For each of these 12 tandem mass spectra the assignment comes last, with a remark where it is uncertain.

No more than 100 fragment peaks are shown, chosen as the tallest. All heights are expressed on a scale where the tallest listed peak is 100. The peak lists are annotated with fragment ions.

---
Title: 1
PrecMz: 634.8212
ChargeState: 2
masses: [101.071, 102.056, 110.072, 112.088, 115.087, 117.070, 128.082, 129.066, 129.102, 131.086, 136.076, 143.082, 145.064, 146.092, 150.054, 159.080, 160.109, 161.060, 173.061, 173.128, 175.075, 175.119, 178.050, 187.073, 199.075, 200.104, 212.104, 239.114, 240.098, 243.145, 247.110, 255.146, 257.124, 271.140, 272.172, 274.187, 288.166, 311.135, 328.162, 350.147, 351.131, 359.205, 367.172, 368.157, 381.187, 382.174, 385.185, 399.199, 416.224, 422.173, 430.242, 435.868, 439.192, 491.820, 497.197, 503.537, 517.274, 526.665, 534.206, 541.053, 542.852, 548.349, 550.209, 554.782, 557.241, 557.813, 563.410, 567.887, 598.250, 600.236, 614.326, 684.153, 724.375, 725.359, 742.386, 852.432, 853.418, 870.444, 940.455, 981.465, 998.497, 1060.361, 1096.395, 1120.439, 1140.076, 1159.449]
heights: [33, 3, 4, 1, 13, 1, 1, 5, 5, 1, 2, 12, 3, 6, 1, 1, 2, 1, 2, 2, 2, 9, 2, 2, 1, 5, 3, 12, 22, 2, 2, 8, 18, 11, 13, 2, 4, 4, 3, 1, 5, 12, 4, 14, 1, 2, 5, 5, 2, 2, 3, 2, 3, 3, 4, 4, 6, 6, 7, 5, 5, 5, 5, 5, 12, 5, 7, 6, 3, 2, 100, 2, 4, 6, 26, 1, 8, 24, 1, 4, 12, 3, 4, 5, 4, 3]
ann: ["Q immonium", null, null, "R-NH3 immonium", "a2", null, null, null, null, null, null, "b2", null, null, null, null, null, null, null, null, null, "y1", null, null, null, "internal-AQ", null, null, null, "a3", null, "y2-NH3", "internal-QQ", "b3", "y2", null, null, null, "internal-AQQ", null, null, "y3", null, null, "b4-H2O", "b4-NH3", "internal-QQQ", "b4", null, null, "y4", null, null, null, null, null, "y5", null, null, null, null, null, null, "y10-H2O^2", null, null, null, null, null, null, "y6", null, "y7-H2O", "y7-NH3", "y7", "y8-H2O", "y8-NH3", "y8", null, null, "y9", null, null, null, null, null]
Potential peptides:
- AAQQQQPSASPR: 99%
Precursor mass error: +0.7 ppm
Bond coverage: 10 of 11
Taxon: Homo sapiens

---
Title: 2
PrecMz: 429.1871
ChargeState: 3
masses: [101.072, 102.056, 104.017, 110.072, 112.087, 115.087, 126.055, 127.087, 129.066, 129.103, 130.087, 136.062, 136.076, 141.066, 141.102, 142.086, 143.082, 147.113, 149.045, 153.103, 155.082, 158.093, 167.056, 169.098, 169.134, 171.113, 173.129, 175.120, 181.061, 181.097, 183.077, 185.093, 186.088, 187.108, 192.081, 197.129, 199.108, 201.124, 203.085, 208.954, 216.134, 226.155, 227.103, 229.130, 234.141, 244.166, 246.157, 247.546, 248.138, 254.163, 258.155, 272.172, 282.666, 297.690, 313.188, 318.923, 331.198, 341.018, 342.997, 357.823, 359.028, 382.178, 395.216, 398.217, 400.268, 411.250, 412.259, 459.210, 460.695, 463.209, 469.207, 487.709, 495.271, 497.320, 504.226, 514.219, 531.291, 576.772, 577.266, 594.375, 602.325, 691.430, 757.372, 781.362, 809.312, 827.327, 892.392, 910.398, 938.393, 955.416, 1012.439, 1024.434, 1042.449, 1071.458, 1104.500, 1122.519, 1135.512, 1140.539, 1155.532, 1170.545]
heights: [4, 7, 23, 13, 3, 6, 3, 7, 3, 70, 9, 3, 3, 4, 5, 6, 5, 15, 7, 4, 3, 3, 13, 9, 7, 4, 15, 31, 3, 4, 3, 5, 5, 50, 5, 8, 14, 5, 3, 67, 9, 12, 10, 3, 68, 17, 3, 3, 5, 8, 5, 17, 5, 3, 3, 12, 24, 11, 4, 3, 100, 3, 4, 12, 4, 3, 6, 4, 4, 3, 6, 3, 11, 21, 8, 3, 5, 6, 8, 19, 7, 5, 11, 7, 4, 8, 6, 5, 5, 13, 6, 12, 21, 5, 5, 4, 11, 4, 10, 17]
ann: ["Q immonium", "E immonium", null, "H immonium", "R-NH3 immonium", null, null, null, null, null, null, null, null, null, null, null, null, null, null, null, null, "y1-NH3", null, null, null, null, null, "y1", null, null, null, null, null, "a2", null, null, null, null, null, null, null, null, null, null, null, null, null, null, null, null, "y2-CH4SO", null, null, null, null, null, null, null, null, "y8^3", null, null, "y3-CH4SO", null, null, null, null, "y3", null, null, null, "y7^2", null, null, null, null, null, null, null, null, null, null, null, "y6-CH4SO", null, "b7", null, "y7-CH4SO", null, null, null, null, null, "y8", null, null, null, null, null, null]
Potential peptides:
- DVPEEQEHM(+15.99)R: 90%
Precursor mass error: -0.8 ppm
Bond coverage: 4 of 9
Taxon: Homo sapiens

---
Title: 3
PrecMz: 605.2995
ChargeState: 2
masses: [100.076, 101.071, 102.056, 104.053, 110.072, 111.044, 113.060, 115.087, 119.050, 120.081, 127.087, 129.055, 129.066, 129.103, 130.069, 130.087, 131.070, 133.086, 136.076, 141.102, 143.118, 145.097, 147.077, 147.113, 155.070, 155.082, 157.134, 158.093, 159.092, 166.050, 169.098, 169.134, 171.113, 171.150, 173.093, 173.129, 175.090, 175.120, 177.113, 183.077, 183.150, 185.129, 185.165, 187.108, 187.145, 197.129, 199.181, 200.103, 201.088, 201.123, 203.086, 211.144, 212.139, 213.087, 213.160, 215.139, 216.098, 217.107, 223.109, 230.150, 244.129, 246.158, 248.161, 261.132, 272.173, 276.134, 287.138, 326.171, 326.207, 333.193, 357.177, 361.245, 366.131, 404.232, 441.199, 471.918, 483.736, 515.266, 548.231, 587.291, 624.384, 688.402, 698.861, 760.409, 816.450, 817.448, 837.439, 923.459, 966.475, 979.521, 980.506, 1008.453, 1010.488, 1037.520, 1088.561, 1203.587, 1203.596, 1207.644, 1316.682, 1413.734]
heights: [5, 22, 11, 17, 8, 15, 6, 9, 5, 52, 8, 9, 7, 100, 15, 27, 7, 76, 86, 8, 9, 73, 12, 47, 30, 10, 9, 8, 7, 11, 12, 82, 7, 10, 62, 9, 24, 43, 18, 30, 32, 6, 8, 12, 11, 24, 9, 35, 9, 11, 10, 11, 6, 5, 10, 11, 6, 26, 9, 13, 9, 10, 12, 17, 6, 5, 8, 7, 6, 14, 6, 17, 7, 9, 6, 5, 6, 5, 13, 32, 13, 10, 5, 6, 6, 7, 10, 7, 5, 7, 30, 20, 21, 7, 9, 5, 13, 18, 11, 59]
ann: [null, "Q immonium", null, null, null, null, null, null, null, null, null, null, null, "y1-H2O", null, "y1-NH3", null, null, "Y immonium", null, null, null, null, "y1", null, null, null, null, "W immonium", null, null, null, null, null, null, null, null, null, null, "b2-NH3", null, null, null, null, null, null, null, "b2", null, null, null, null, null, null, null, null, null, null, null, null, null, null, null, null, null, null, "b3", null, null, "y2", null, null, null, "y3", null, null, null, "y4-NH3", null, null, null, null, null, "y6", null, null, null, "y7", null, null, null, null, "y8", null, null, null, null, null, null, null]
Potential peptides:
- AQSYDIQAWK: 99%
Precursor mass error: +1.5 ppm
Bond coverage: 6 of 9
Taxon: Homo sapiens

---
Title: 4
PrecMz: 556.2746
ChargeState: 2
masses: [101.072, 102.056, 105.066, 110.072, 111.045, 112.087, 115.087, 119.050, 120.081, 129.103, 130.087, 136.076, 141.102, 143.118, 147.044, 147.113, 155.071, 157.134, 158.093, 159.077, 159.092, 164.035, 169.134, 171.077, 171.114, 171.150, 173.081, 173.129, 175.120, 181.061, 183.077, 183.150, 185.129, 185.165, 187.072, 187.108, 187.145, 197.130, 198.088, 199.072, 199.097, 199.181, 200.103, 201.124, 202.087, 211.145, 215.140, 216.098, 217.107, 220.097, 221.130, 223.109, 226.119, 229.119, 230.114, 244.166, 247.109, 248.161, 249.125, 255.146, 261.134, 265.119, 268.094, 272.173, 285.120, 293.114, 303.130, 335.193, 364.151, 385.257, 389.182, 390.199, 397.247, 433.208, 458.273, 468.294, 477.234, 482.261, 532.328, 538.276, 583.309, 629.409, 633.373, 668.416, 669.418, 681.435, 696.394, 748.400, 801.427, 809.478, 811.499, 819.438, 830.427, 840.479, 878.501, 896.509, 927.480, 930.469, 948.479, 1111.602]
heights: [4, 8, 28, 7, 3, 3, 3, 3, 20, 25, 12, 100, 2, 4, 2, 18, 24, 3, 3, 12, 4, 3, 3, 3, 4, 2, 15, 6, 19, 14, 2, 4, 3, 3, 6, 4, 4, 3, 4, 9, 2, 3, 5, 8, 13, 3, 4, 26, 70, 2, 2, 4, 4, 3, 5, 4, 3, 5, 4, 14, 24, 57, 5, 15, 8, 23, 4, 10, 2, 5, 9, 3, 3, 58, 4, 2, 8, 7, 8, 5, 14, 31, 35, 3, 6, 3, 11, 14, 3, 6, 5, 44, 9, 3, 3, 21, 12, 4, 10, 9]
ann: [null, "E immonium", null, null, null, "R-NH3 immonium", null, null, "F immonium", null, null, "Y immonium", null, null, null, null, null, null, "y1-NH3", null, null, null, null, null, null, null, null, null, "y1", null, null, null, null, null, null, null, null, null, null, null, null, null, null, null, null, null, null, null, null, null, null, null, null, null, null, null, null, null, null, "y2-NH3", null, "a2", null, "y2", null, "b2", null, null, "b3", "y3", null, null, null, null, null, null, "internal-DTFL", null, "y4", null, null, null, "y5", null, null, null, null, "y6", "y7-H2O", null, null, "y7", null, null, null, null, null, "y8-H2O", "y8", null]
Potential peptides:
- YEADTFLPR: 99%
Precursor mass error: +0.1 ppm
Bond coverage: 8 of 8
Taxon: Homo sapiens

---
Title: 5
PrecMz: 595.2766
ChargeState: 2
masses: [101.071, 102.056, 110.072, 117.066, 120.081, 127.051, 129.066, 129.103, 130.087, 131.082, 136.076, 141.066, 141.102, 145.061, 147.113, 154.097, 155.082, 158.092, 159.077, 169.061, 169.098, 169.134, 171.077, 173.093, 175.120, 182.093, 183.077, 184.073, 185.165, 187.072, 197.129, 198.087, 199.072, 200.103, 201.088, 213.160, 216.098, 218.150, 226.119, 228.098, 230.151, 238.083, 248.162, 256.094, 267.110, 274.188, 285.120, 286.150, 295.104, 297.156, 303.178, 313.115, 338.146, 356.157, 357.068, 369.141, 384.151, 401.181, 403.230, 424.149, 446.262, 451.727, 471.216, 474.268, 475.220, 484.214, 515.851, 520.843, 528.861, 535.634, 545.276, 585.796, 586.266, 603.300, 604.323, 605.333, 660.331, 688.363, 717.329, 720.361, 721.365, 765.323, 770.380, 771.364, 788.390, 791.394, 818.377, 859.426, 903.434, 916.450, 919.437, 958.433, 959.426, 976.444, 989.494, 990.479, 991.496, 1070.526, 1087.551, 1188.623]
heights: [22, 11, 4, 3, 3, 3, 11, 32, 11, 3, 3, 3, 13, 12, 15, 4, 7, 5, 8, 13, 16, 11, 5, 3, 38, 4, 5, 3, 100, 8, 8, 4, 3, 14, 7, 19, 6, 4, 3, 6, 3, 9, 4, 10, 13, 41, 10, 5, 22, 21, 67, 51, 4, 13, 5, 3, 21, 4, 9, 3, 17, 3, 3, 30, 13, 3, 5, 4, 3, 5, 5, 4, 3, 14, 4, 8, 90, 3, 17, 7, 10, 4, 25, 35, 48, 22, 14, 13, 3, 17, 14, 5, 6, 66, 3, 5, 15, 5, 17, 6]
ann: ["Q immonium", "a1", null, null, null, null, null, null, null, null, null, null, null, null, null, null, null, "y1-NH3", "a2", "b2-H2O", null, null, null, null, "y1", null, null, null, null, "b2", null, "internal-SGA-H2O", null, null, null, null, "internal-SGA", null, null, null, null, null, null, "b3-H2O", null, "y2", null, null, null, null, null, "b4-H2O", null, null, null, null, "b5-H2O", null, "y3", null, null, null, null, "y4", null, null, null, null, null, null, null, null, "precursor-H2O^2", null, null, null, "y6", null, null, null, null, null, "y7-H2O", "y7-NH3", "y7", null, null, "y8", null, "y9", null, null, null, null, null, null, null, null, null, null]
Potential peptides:
- EGSGAQGEAEVR: 99%
Precursor mass error: +1.3 ppm
Bond coverage: 9 of 11
Taxon: Homo sapiens

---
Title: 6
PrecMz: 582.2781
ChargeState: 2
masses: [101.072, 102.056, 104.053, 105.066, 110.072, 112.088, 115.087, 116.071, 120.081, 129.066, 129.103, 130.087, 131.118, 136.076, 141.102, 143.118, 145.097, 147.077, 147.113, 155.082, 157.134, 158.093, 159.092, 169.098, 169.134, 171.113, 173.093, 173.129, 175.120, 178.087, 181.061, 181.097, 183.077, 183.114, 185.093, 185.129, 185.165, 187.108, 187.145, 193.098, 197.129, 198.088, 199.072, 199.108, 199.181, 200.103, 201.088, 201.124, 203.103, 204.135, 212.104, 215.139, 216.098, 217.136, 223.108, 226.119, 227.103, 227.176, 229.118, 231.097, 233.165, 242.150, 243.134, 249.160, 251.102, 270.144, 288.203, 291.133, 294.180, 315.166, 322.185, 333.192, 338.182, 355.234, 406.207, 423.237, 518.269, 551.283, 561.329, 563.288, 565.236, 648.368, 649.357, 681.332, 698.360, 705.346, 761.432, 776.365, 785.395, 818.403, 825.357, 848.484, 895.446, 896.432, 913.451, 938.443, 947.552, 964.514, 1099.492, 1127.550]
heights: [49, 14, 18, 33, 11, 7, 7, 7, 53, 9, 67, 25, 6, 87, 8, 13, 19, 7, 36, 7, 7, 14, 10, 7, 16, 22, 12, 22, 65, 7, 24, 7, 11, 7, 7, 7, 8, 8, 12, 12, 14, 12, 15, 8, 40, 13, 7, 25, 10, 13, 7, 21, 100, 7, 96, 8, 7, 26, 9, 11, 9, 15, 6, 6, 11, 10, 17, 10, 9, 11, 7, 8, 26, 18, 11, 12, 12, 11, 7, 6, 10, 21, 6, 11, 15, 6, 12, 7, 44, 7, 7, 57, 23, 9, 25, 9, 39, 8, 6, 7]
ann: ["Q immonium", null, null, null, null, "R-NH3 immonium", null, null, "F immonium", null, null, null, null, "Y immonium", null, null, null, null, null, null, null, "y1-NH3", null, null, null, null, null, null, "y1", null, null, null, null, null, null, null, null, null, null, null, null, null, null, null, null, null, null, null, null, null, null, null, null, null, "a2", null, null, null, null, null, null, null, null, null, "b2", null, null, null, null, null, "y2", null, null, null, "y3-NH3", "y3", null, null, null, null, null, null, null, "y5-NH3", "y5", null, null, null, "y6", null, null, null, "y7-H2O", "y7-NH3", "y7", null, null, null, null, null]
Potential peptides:
- SYQSFQTFR: 99%
Precursor mass error: +0.8 ppm
Bond coverage: 6 of 8
Taxon: Homo sapiens

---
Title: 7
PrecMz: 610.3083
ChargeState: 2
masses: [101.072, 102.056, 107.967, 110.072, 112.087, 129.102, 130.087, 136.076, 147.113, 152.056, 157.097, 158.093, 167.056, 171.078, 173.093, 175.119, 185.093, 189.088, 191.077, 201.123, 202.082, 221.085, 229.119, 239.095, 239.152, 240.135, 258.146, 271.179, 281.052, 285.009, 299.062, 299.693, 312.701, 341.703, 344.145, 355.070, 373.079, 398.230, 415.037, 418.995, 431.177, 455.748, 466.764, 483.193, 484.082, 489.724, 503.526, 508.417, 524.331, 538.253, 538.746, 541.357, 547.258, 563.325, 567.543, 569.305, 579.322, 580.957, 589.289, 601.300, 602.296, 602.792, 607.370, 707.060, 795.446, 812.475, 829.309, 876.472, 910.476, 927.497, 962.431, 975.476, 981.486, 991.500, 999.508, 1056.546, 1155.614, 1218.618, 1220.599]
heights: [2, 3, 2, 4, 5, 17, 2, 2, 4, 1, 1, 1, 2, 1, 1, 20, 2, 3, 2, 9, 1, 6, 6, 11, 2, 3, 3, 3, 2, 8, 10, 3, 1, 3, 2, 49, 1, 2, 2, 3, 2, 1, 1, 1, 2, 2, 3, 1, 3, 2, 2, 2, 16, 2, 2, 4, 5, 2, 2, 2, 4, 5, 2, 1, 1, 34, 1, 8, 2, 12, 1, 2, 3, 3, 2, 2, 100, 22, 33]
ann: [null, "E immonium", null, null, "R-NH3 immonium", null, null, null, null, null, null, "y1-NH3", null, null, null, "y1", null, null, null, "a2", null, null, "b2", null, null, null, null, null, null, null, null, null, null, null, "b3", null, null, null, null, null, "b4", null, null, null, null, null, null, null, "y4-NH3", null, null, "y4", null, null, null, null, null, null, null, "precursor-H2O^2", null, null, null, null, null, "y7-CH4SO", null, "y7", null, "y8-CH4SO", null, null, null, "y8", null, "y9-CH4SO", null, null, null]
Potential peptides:
- VEDSTM(+15.99)PIRR: 90%
Precursor mass error: -0.5 ppm
Bond coverage: 5 of 9
Taxon: Homo sapiens

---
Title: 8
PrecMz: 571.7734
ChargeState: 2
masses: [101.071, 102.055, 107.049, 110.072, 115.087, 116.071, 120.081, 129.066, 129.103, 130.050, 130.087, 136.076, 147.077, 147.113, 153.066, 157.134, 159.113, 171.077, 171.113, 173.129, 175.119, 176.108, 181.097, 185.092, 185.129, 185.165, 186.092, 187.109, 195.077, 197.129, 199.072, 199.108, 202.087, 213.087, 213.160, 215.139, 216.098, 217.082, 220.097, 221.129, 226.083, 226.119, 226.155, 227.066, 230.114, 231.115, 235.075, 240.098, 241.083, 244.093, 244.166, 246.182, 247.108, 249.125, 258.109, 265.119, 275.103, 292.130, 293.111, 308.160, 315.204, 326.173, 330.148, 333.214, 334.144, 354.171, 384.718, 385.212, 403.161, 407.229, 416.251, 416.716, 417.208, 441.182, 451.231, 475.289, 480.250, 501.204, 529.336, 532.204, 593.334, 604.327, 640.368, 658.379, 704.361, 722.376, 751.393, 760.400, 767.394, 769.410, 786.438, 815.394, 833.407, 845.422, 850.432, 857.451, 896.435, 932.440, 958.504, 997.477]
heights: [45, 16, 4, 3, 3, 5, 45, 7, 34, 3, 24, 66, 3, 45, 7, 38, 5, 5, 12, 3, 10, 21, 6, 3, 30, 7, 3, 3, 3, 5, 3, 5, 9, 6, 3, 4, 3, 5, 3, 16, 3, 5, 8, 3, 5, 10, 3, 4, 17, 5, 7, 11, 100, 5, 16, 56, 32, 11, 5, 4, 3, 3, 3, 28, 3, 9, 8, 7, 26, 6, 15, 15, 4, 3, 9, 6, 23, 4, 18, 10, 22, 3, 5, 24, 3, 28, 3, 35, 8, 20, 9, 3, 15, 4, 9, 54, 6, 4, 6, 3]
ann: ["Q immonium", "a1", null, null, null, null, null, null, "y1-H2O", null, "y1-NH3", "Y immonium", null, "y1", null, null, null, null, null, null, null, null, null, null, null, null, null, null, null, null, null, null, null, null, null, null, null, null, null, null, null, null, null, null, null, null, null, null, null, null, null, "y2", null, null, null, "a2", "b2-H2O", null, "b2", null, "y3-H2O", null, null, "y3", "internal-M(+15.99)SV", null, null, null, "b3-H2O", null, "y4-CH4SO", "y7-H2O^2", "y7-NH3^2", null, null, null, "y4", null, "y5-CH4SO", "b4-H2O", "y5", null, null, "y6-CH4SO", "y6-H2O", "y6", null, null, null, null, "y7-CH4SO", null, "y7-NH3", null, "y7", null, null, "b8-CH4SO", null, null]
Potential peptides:
- EYQELM(+15.99)SVK: 99%
Precursor mass error: -0.2 ppm
Bond coverage: 7 of 8

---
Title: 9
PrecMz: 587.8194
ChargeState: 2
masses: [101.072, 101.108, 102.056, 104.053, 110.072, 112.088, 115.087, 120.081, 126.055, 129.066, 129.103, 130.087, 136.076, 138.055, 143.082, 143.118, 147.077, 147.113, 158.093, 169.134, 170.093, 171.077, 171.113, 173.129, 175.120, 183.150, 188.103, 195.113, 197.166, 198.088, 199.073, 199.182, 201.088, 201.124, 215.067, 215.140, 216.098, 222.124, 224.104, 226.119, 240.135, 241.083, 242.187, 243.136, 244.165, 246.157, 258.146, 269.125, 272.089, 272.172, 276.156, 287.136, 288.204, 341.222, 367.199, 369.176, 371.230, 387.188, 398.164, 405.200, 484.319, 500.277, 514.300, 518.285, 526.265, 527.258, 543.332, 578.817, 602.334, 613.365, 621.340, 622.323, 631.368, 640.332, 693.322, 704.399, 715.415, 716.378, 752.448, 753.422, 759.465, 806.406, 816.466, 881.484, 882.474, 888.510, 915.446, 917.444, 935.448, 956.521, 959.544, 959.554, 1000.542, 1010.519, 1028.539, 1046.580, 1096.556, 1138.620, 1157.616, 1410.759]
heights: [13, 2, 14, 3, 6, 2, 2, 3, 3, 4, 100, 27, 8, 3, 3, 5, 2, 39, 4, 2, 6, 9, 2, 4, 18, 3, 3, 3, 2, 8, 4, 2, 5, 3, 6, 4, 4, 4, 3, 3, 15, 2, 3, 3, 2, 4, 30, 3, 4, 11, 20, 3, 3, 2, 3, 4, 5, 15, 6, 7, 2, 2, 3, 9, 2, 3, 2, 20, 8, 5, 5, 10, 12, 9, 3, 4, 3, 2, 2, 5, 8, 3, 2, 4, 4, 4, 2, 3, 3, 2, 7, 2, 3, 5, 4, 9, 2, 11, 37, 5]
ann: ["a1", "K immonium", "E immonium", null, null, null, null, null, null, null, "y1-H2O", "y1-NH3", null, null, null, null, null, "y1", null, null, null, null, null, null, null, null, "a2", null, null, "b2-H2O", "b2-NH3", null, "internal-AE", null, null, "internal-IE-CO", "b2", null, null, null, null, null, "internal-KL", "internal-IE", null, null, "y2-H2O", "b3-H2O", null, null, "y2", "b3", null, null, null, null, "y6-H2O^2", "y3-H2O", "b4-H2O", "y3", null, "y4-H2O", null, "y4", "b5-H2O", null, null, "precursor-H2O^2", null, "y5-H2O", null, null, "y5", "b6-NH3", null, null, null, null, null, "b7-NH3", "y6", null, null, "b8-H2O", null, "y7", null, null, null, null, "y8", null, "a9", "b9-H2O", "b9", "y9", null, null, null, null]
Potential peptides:
- QSAEKLIEEK: 99%
Precursor mass error: +0.1 ppm
Bond coverage: 9 of 9
Taxon: Homo sapiens

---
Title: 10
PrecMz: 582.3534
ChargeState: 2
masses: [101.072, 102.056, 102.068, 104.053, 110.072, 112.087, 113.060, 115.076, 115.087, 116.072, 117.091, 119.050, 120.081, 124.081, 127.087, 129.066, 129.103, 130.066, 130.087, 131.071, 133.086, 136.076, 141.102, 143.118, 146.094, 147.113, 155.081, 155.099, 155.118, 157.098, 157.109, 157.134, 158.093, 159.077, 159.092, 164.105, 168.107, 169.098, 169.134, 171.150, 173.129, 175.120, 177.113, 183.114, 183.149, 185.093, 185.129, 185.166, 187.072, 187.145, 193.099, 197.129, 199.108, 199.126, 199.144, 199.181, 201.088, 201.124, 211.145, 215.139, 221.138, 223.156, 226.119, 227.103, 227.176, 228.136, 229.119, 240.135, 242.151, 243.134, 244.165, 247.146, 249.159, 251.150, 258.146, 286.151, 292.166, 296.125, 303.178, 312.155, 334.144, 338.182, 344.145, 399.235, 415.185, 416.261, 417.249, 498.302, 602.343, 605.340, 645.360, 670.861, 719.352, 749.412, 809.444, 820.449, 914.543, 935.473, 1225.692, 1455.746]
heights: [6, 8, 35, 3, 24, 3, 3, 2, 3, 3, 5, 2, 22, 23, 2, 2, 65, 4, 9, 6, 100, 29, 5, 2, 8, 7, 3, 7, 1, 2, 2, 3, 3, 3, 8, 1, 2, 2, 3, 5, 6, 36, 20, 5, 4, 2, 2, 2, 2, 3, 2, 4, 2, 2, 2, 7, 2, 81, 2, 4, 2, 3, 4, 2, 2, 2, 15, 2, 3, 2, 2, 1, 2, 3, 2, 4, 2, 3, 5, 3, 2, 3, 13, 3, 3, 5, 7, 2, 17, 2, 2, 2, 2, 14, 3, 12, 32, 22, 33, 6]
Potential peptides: no peptide assigned

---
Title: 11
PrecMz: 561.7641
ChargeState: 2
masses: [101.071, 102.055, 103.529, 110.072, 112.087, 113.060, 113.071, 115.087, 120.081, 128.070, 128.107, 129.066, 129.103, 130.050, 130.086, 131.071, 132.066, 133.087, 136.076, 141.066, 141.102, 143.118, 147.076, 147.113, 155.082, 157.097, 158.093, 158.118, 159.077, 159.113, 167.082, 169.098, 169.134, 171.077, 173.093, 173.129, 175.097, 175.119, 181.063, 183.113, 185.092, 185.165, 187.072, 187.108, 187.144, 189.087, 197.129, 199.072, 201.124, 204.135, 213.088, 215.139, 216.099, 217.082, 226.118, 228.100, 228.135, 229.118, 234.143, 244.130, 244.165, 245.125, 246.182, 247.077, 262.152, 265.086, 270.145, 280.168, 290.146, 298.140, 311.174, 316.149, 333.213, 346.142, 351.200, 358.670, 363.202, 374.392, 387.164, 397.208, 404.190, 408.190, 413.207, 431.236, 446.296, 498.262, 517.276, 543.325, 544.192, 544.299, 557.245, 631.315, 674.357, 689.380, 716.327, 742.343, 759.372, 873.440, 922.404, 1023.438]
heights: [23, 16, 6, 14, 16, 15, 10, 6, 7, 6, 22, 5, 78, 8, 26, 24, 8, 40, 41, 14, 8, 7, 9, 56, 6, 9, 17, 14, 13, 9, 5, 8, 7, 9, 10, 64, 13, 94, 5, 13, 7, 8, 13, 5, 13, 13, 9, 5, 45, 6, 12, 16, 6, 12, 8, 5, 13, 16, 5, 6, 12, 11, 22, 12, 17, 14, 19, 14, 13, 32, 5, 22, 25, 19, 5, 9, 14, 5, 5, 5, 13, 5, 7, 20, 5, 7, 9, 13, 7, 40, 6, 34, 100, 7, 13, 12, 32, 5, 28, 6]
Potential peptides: no reliable match

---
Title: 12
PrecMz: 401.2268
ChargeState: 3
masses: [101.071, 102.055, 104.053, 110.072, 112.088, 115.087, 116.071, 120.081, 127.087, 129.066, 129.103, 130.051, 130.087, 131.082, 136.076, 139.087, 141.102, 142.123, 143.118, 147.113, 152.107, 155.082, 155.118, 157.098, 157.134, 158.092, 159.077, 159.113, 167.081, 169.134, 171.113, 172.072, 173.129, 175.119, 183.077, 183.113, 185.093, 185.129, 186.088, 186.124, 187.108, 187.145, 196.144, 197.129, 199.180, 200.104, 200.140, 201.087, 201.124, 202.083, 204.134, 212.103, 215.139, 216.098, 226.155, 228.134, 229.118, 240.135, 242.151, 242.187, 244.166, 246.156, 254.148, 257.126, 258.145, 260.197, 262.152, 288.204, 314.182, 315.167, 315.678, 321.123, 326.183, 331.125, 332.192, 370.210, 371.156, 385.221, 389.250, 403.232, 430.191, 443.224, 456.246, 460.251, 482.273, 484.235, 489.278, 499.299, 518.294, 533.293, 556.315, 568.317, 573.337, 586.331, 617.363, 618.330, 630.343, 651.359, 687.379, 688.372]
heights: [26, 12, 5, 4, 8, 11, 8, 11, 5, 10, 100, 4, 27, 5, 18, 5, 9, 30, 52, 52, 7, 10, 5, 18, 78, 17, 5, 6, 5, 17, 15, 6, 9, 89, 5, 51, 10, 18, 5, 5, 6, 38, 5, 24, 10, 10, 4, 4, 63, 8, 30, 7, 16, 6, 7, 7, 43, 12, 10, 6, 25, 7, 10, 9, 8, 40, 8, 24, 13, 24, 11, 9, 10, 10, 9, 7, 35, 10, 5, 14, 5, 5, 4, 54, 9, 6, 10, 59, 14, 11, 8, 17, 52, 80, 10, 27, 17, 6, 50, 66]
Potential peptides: none found

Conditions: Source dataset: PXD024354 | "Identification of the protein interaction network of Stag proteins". The analysed material came from Homo sapiens. Enzyme: trypsin. The peptides were measured on Q Exactive. These are deconvoluted peaks, so an ion of higher charge, the precursor included, can appear at its 1+ m/z.